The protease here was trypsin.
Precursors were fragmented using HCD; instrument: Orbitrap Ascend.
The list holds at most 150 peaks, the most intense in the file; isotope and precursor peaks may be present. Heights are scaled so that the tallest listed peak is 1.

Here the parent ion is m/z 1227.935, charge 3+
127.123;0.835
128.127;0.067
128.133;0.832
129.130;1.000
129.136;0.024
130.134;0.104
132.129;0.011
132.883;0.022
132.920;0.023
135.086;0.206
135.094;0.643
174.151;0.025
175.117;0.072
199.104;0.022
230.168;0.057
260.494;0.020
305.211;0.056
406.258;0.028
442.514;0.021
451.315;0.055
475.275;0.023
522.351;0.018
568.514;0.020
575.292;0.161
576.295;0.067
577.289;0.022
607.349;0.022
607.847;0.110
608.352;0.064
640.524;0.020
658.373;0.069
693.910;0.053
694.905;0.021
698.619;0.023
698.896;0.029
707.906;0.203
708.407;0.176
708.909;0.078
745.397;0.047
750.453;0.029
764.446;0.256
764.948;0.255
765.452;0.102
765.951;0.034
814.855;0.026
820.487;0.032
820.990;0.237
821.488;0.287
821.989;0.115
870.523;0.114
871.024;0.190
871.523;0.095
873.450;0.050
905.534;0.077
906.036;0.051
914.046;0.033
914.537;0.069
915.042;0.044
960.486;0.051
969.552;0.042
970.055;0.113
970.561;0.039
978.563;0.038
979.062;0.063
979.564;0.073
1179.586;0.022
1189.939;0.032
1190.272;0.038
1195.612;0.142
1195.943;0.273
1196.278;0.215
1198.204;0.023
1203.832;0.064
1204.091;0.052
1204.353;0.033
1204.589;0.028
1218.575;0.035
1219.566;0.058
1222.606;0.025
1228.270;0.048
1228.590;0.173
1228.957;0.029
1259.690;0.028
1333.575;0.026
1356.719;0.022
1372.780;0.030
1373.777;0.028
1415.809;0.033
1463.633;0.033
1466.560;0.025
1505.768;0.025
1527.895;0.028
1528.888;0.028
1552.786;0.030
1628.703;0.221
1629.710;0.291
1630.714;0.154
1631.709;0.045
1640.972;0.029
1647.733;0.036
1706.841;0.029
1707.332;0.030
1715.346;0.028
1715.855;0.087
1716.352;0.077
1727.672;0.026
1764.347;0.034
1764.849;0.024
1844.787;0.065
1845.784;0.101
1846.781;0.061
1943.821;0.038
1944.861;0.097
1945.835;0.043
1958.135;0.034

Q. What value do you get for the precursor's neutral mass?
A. 3680.783 Da, calculated as (m/z − 1.00728) × 3.

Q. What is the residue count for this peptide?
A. 27 amino acid residues.

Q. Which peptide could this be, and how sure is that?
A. (+304.21)-TFNK(+304.21)DTVIIVSEPS(+79.97)EDEESQGLPTMAR (firm)

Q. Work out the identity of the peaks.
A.
m/z 175.117: y1
m/z 575.292: y5
m/z 745.397: y7
m/z 873.450: y8
m/z 960.486: y9
m/z 1218.575: y11
m/z 406.258: b1
m/z 607.847: b5²⁺
m/z 658.373: b6²⁺
m/z 707.906: b7²⁺
m/z 1527.895: b8
m/z 764.446: b8²⁺
m/z 1640.972: b9
m/z 820.990: b9²⁺
m/z 870.523: b10²⁺
m/z 914.046: b11²⁺
m/z 978.563: b12²⁺
m/z 1628.703: y15-H3PO4
m/z 814.855: y15-H3PO4²⁺
m/z 1844.787: y17-H3PO4
m/z 698.896: b7-H2O²⁺
m/z 905.534: b11-NH3²⁺
m/z 969.552: b12-H2O²⁺
m/z 970.055: b12-NH3²⁺
m/z 199.104: int. PT
m/z 305.211: tag ion
m/z 127.123: reporter
m/z 128.127: reporter
m/z 128.133: reporter
m/z 129.130: reporter
m/z 129.136: reporter
m/z 130.134: reporter
m/z 576.295: y5 iso1
m/z 608.352: b5²⁺ iso1
m/z 708.407: b7²⁺ iso1
m/z 708.909: b7²⁺ iso2
m/z 764.948: b8²⁺ iso1
m/z 765.452: b8²⁺ iso2
m/z 765.951: b8²⁺ iso3
m/z 821.488: b9²⁺ iso1
m/z 821.989: b9²⁺ iso2
m/z 871.024: b10²⁺ iso1
m/z 871.523: b10²⁺ iso2
m/z 906.036: b11-NH3²⁺ iso1
m/z 970.561: b12-NH3²⁺ iso1
m/z 979.062: b12²⁺ iso1
m/z 979.564: b12²⁺ iso2
m/z 1528.888: b8 iso1
m/z 1629.710: y15-H3PO4 iso1
m/z 1630.714: y15-H3PO4 iso2
m/z 1631.709: y15-H3PO4 iso3
m/z 1845.784: y17-H3PO4 iso1
m/z 1846.781: y17-H3PO4 iso2

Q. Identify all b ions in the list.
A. b1, b5, b6, b7, b8, b9, b10, b11 and b12.

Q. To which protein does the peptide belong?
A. SWI/SNF-related matrix-associated actin-dependent regulator of chromatin subfamily A containing DEAD/H box 1 (SMARCAD1, Q9H4L7, Homo sapiens), residues 114 to 140.

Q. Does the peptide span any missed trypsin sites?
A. 1 in total, after K4.